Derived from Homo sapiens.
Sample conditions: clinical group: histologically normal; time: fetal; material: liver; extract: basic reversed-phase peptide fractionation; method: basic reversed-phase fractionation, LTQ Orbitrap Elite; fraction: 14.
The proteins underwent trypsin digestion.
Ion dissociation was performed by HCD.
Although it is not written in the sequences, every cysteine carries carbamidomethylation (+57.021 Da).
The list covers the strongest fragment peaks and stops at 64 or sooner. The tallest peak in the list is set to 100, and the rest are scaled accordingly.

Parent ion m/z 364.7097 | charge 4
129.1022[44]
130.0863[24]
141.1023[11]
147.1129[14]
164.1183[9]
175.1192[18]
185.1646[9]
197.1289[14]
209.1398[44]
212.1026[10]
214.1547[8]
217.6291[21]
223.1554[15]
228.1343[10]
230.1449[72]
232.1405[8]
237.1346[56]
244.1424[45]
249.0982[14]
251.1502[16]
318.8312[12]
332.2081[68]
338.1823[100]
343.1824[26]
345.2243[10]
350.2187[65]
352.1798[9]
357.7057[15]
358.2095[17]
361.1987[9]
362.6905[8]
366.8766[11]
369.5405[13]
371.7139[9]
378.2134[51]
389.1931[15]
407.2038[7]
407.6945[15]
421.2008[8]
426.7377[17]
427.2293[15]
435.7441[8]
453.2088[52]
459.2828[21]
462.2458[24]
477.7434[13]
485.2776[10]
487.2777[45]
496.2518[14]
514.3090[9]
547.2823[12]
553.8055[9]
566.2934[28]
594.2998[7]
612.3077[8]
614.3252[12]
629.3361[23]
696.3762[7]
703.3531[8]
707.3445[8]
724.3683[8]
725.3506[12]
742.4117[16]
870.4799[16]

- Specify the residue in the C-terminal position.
  Lysine (K).

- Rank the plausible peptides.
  {"HVLHVQLN[Deamidated]RPNK": "98%"}

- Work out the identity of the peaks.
  332.2081 [b3-H2O], 350.2187 [b3], 237.1346 [b2], 487.2777 [b4], 244.1424 [b4^2], 209.1398 [a2], 129.1022 [y1-H2O], 130.0863 [y1-NH3], 629.3361 [y5], 459.2828 [a4], 358.2095 [y3], 870.4799 [y7], 251.1502 [LH internal], 357.7057 [b6^2], 223.1554 [LH-CO internal], 427.2293 [y7-NH3^2], 147.1129 [y1], 369.5405 [y9^3], 366.8766 [b9^3], 485.2776 [y8^2], 228.1343 [VQ internal], 212.1026 [PN internal], 514.3090 [y4], 553.8055 [y9^2], 371.7139 [y6^2], 612.3077 [y5-NH3], 435.7441 [y7^2]

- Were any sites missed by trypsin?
  No.